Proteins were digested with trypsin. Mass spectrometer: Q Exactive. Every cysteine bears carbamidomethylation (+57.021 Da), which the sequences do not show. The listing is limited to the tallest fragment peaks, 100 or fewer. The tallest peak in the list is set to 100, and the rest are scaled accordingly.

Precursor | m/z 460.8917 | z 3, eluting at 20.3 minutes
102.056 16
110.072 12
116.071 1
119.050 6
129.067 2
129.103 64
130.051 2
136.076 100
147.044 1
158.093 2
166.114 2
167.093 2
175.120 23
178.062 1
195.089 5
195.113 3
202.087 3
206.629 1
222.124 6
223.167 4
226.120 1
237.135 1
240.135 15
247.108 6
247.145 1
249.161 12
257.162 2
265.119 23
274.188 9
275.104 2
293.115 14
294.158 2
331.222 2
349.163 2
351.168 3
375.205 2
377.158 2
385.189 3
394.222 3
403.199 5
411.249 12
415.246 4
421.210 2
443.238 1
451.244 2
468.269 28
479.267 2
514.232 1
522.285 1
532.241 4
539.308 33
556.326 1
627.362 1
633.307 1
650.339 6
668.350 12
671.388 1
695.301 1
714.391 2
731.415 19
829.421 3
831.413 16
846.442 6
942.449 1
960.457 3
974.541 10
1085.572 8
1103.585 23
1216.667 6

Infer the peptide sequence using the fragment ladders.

The precursor has m/z 460.8917 and charge 3+, which gives a neutral mass of 1379.653 Da.

Start at 19.018 (water plus a proton) and follow the y series from the C-terminus:
y1 175.120: +156.102 = R
y2 274.188: +99.068 = V
y3 411.249: +137.061 = H
y4 468.269: +57.020 = G
y5 539.308: +71.039 = A
y6 668.350: +129.042 = E
y7 831.413: +163.063 = Y
y8 960.457: +129.044 = E
Mass difference, last y ion to MH+: 420.20 = a gap, left open

Putting the steps together: <420.20>EYEAGHVR. This is not a full sequence.

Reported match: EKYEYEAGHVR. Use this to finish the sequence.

Gap 420.20 -> EKY (420.201)
The whole peptide comes to 1379.647 Da, against 1379.653 measured.

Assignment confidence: 99%
Identified fragments:
102.056  a1
110.072  imm(H)
129.067  internal AG
136.076  imm(Y)
158.093  y1-NH3
167.093  internal GH-CO
175.120  y1
195.089  internal GH
237.135  internal HV
240.135  b2-H2O
257.162  y2-NH3
265.119  internal YE-CO
274.188  y2
275.104  internal YE-H2O
293.115  internal YE
294.158  internal GHV
394.222  y3-NH3
403.199  b3-H2O
411.249  y3
421.210  b3
451.244  y4-NH3
468.269  y4
522.285  y5-NH3
532.241  b4-H2O
539.308  y5
650.339  y6-H2O
668.350  y6
695.301  b5-H2O
831.413  y7
942.449  y8-H2O
960.457  y8
Probably co-isolated: YIEKDSALERR (3+), giving y2 331.222, y6 731.415, y7 846.442, y8 974.541, y9 1103.585, y10 1216.667